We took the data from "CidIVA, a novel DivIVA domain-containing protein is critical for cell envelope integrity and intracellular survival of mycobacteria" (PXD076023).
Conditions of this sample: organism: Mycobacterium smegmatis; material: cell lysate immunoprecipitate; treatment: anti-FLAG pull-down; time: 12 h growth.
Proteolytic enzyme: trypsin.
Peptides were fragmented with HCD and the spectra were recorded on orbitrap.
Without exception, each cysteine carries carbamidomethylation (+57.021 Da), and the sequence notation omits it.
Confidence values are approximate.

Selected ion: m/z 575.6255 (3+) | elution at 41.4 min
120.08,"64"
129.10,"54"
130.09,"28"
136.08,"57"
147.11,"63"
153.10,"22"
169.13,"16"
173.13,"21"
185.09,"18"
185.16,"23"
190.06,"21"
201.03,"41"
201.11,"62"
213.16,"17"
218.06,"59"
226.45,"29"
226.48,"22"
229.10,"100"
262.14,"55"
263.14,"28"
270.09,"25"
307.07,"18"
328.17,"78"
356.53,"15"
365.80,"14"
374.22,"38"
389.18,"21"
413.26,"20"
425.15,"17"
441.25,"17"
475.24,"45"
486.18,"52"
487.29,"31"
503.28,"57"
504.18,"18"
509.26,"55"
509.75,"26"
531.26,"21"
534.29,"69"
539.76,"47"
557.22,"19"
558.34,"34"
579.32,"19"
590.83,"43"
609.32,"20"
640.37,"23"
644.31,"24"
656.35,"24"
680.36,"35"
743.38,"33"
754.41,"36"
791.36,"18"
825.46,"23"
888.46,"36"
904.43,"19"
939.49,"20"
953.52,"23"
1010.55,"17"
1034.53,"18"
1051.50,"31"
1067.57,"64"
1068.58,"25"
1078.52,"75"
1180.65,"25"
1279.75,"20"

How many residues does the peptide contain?
It contains 17 residues.

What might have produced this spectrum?
GCPMVLGGPLSHVMAAK
Confidence: near certain, 99%
Could also be: -

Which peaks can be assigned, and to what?
ion	m/z
internal PMV	328.17
y11^2	534.29
y11	1067.57
y1	147.11
b2	218.06
y15^3	503.28
y1-H2O	129.10
y12^2	590.83
y15^2	754.41
y7	743.38
b11-H2O	1051.50
y1-NH3	130.09
y12	1180.65
y6	656.35
y9	953.52
y13^2	640.37
a2	190.06
y10	1010.55
internal PMVL	441.25